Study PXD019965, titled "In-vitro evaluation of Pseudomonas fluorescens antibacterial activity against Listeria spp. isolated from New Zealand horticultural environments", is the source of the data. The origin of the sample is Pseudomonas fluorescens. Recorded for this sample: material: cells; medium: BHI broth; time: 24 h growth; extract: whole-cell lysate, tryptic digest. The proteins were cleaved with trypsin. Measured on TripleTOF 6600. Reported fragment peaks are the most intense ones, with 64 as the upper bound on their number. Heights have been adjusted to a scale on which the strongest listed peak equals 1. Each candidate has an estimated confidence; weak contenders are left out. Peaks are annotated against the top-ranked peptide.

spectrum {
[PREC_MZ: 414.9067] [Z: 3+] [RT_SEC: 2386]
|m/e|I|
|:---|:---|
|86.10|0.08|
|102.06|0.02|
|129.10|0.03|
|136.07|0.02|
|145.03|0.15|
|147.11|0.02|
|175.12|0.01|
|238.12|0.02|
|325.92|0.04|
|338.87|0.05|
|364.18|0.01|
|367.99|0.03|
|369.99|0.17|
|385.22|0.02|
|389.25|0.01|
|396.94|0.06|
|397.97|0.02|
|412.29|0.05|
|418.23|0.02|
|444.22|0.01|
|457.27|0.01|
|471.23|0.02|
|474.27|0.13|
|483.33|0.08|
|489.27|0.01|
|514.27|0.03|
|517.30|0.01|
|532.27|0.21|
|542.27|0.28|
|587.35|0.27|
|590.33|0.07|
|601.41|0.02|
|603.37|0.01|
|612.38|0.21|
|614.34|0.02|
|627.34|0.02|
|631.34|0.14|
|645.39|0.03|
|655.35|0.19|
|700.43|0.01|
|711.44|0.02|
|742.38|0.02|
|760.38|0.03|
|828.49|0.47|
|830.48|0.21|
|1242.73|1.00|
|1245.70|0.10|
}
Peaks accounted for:
y1 +K: 147.11
y4 +EAA: 418.23
y5 +N: 532.27
y6 +V: 631.34
y7 +E: 760.38
b4: 412.29
b5 +A: 483.33
b6 +E: 612.38
b7 +V: 711.44
y1-H2O: 129.10
y7-H2O: 742.38
imm L/I: 86.10
imm E: 102.06
Leading candidate: KAIVAEVNEAAK (confidence 99%)
Modifications: none | Elemental formula: C54H95N15O18 | Precursor error: +0.3 ppm | Bond coverage: 6 of 11 | Source protein: Large ribosomal subunit protein uL10 (rplJ, Q3K5X9) | Position in protein: 9-20 | Precursor neutral mass: 1241.698 Da
Likely co-fragmented peptide: RADAGAILAQQK [z=3] - b5 471.23, y4 474.27, b6 542.27, y5 587.35, b7 655.35, y6 700.43, y8 828.49